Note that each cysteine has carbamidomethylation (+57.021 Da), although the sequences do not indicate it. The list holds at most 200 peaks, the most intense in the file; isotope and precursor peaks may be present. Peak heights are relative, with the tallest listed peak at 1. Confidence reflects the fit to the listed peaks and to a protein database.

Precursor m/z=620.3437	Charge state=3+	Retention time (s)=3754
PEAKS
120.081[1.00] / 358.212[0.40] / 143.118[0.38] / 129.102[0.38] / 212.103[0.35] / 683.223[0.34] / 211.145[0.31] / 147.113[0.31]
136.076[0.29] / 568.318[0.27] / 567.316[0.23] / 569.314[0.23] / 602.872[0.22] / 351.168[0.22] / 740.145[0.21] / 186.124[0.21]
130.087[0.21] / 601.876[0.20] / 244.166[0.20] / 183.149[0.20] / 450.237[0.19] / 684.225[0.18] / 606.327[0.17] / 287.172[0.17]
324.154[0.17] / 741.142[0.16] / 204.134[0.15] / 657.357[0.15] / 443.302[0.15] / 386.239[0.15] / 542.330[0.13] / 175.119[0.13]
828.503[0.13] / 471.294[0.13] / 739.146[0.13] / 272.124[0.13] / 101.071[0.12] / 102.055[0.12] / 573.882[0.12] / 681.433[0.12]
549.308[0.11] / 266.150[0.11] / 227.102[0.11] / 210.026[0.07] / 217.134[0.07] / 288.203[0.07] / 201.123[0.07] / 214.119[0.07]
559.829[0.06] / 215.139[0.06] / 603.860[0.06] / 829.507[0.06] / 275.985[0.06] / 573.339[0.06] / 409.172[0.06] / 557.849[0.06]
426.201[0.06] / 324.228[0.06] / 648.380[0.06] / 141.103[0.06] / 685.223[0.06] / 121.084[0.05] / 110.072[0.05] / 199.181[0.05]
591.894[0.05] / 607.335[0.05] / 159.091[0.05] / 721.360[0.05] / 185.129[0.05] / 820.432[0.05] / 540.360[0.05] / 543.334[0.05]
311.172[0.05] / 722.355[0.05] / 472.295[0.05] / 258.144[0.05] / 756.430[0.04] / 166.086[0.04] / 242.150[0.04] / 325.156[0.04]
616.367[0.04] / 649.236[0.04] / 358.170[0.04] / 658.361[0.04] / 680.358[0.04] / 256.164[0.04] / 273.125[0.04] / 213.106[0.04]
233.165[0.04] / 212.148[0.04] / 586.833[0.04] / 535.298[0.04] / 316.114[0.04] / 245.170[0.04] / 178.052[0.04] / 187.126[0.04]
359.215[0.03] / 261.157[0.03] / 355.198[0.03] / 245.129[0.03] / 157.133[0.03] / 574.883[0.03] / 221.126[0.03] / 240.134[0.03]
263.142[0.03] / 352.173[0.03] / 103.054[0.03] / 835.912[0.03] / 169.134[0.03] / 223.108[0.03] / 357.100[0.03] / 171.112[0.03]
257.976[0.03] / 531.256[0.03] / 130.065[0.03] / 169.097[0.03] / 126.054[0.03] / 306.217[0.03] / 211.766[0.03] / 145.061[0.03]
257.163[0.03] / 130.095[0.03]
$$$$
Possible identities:
#1 IPIFPLFPNVDGVVM[+15.9949]GK, firm, 99%
Modifications: oxidation on M15
Chemical formula: C89H139N19O22S
Calculated monoisotopic mass: 1858.0063 Da
From protein: EF-hand calcium-binding domain-containing protein 3 (EFCAB3, Q8N7B9)
Protein's organism: Homo sapiens
Precursor neutral mass: 1858.009 Da
Order not shown by the fragments: I1-P2, P5-L6, P8-N9
Fragment ions: 120.081 = imm F, 358.212 = internal PIF, 129.102 = y1-H2O, 211.145 = b2, 147.113 = y1, 351.168 = y3, 186.124 = y2-H2O, 130.087 = y1-NH3, 183.149 = a2, 450.237 = y4, 606.327 = y6, 287.172 = y3-CH4SO, 204.134 = y2, 657.357 = y7-CH4SO, 443.302 = a4, 386.239 = y4-CH4SO, 542.330 = y6-CH4SO, 828.503 = b7, 471.294 = b4, 272.124 = internal VDG, 681.433 = b6, 549.308 = y5, 829.507 = b7 M+1, 426.201 = internal PNVD, 324.228 = b3, 121.084 = imm F M+1, 607.335 = y6 M+1, 721.360 = y7, 820.432 = y8, 543.334 = y6-CH4SO M+1, 311.172 = internal PNV, 472.295 = b4 M+1, 756.430 = y8-CH4SO, 658.361 = y7-CH4SO M+1, 256.164 = internal GVV, 273.125 = internal VDG M+1, 212.148 = b2 M+1, 187.126 = y2-H2O M+1, 359.215 = internal PIF M+1, 352.173 = y3 M+1, 306.217 = b3-H2O

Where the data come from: Organism of origin: Homo sapiens. Ejaculated human spermatozoa proteins fractionated and trypsin-digested; shotgun LC-MS/MS on Q Exactive instruments, with targeted LC-SRM and immunohistochemistry validation. Sample conditions: material: ejaculated spermatozoa. The proteins underwent trypsin digestion. Fragmentation method: HCD.